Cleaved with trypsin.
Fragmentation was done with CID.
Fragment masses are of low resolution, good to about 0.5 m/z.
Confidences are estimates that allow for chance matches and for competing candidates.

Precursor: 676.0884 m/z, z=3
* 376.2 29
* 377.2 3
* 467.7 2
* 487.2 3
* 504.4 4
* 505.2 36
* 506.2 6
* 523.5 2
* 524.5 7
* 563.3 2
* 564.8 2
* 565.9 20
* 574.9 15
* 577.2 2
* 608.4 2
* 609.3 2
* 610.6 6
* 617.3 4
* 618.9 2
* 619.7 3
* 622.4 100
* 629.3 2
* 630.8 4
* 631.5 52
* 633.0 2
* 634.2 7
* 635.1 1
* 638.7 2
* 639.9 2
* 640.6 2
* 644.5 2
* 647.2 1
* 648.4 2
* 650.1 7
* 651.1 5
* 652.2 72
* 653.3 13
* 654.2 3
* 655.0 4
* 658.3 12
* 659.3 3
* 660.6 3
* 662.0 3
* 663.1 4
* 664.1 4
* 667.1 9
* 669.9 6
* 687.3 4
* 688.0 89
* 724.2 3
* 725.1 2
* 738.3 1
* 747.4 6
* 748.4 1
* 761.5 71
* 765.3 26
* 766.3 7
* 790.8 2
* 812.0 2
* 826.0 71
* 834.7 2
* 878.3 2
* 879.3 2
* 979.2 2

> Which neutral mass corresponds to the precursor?
That works out to 2025.243 Da: (m/z − 1.00728) × 3.

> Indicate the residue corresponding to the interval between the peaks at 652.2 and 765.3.
The difference is 113.1, which corresponds to leucine or isoleucine (L/I), residue mass 113.1.

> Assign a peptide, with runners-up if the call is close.
[+229.1629]-HPLFPLLTLLFEK[+229.1629]
Certainty: almost certain, 99%
Not ruled out: none

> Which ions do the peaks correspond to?
376.2	y1
377.2	y1 isotope
487.2	y2-H2O
505.2	y2
506.2	y2 isotope
524.5	b7^2+
565.9	b8-H2O^2+
574.9	b8^2+
577.2	b3
622.4	b9-H2O^2+
631.5	b9^2+
652.2	y3
653.3	y3 isotope
688.0	b10^2+
724.2	b4
747.4	y4-H2O
748.4	y4-H2O isotope
761.5	b11^2+
765.3	y4
766.3	y4 isotope
826.0	b12^2+

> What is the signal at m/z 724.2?
The peak at m/z 724.2 belongs to b4, i.e. the first 4 residues (HPLF), charge 1+.

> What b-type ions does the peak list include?
b3, b4, b7, b8, b9, b10, b11 and b12.

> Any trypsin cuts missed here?
Missed cleavages: none.

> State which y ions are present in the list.
y1, y2, y3 and y4.